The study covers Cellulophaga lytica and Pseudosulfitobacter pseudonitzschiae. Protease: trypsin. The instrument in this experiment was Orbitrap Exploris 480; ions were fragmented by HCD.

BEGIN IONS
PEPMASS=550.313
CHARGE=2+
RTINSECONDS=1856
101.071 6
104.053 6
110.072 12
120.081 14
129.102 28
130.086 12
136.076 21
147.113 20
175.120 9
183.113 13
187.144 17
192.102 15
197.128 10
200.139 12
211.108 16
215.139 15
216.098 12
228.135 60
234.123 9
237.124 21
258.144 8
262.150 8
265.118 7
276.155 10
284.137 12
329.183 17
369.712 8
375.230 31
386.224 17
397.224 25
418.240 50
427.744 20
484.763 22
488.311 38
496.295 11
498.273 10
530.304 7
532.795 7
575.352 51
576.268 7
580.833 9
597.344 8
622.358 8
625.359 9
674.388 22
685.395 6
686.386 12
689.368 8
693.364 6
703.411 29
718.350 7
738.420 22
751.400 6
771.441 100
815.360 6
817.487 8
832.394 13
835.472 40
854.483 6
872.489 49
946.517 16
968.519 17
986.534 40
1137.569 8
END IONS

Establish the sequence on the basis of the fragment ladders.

Precursor (2+) at m/z 550.313: neutral mass 1098.611 Da.

y series, reading in from the C-terminus, initial value water plus a proton (19.018):
y1 147.113: +128.095 = K
y2 276.155: +129.042 = E
y4 488.311: +212.156 = a gap consistent with L/I + V
y5 674.388: +186.077 = W
y6 771.441: +97.053 = P
y7 872.489: +101.048 = T
y8 986.534: +114.045 = N
Subtract the last y ion from the whole peptide (MH+): 113.08 = L/I

b ions in order from the N-terminus, measured from a proton (1.007):
b2 228.135: +227.128 = a gap consistent with A + R, or L/I + N, or Q + V
b3 329.183: +101.048 = T

Together the steps give LNTPW[gap 212.156]EK, with each open stretch written as its mass. L = Leu or Ile.

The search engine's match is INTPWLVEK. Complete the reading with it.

212.156 = LV (calculated 212.152)
Whole peptide: calculated 1098.607 Da, measured 1098.611.

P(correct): 0.99
Fragment assignments: y1 147.113, y2 276.155, y4 488.311, y5 674.388, y6 771.441, y6²⁺ 386.224, y7 872.489, y8 986.534, b2 228.135, b3 329.183, y1-H2O 129.102, y1-NH3 130.086, y2-H2O 258.144, y7-H2O 854.483, y7-H2O²⁺ 427.744, y8-H2O 968.519, y8-H2O²⁺ 484.763, b2-NH3 211.108, a2 200.139, int NT 216.098, int PWL 397.224, int PWLV 496.295, int TPWL 498.273